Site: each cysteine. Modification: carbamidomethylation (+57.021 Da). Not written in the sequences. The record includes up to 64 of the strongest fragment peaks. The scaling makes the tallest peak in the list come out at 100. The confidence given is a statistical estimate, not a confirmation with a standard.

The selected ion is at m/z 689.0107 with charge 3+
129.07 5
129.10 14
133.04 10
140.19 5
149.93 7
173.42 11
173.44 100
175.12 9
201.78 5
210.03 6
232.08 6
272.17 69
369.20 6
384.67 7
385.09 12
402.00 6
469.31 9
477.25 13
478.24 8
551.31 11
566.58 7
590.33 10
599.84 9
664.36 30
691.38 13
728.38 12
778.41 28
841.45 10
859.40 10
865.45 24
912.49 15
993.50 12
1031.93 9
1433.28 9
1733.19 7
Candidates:
1. KVWGQELACQSSTLSQSR [99%]
Modified residues: only the fixed ones
Precursor error: +2.1 ppm
Matched intensity: 30%
Cleavages seen: 10 of 17
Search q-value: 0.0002
Protein: Leucine-rich repeat and coiled-coil domain-containing protein 1 (Lrrcc1, Q69ZB0)
Organism: Mus musculus
Residues whose order the peaks leave open: K1-E6, S15-S17
Peak assignments:
778.41,y7
865.45,y8
912.49,b8
691.38,y6
477.25,y4
728.38,b6
993.50,y9
841.45,b7
590.33,y5
133.04,immonium C(cam)
175.12,y1

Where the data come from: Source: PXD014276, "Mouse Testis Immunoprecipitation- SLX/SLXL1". The sample originates from Mus musculus. Conditions of this sample: material: testis lysate; treatment: SLX/SLXL1 antibody immunoprecipitation. Digestion protease: trypsin. Peptides were fragmented with HCD.